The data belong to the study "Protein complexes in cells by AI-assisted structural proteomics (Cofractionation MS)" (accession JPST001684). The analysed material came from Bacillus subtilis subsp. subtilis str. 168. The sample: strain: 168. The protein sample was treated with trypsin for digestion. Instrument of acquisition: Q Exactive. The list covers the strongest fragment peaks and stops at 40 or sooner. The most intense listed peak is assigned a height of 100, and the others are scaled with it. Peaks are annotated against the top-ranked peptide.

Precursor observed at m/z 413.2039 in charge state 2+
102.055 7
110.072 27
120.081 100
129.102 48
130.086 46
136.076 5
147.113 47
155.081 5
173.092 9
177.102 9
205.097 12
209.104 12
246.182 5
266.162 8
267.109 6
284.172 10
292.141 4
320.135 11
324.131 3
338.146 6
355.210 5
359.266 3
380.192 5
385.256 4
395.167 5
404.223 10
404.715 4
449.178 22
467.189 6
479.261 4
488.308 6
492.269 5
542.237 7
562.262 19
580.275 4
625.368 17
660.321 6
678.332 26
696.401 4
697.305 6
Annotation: 147.113 = y(1) +K, 284.172 = y(2) +H, 355.210 = y(3) +A, 492.269 = y(4) +H, 678.332 = y(6) +GE, 205.097 = b(2) +FG, 542.237 = b(5) +EHA, 129.102 = y(1)-H2O, 130.086 = y(1)-NH3, 266.162 = y(2)-H2O, 660.321 = y(6)-H2O, 177.102 = a(2), 209.104 = internal HA, 267.109 = internal EH, 320.135 = internal EHA-H2O, 324.131 = internal GEH, 338.146 = internal EHA, 395.167 = internal GEHA, 102.055 = Imm-E, 110.072 = Imm-H, 120.081 = Imm-F
Leading candidate: FGEHAHK, 99%
Elemental formula: C37H52N12O10 | Theoretical neutral mass: 824.3929 Da | Error: +0.4 ppm | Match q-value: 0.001 | Protein: 3-oxoacyl-[acyl-carrier-protein] synthase 2 (fabF, O34340) | Taxon: Bacillus subtilis